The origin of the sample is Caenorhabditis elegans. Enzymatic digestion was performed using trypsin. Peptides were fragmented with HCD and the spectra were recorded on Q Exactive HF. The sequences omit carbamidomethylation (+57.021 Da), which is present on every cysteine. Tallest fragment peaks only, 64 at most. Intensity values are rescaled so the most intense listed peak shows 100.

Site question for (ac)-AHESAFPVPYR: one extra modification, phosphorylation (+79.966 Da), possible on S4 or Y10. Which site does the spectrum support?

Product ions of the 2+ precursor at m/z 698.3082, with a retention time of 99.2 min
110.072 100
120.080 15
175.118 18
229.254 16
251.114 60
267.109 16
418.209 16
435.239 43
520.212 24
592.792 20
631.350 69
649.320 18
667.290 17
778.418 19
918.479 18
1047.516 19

S4 accounts for y3 at 435.239, y5 at 631.350 and y6 at 778.418, which Y10 cannot do. The answer is S4, corresponding to (ac)-AHES(ph)AFPVPYR.

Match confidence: very strong
Ions assigned: 175.118 y1 | 435.239 y3 | 631.350 y5 | 778.418 y6 | 251.114 b2 | 418.209 y3-NH3 | 918.479 y8-H3PO4 | 1047.516 y9-H3PO4 | 592.792 y10-H3PO4++ | 520.212 b5-H3PO4 | 667.290 b6-H3PO4 | 649.320 p-H3PO4++ | 267.109 internal HE | 110.072 imm. H | 120.080 imm. F